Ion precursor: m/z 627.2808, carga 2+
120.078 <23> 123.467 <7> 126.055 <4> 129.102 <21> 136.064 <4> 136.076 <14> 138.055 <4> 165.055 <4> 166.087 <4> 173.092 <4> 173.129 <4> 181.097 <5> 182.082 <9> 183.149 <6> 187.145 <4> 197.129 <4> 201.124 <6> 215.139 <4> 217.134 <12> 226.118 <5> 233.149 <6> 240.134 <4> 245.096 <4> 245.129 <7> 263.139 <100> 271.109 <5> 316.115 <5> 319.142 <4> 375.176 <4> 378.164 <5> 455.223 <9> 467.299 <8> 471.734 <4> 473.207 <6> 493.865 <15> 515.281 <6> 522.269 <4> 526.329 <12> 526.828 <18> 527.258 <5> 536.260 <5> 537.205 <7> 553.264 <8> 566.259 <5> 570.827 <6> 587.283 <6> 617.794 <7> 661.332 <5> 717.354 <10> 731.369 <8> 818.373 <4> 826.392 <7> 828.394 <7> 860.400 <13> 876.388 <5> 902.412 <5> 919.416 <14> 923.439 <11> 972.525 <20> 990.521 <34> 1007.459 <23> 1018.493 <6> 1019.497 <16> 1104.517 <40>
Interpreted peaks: 166.087 = y1 +F, 263.139 = y2 +P, 378.164 = y3 +D, 717.354 = y6 +PNK, 245.096 = b2 +M(+15.99)P, 537.205 = b4 +YE, 876.388 = b7 +PNK, 245.129 = y2-H2O, 828.394 = y7-H2O, 181.097 = b2-CH4SO, 455.223 = internal-PNKD, 120.078 = imm(F), 136.076 = imm(Y)
Plausible peptides:
1. M(+15.99)PYEPNKDPF, probability 98%
Modifications: oxidation on M1
Chemical formula: C57H80N12O18S
Calculated mass: 1252.5434 Da
Mass error: +2.9 ppm
Bonds covered: 5 of 9
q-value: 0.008
Protein's organism: Homo sapiens
Order not shown by the fragments: M1-P2, Y3-E4, P5-K7

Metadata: Sample: Homo sapiens. Sample details: strain: C1R.B*35:01; material: B-lymphoblastoid cells; genotype: transfected with HLA-B*35:01; treatment: uninfected; extract: HLA class I peptides immunopurified with W6/32 antibody; fraction: pool 8. Digestion enzyme: none used. Run on Q Exactive.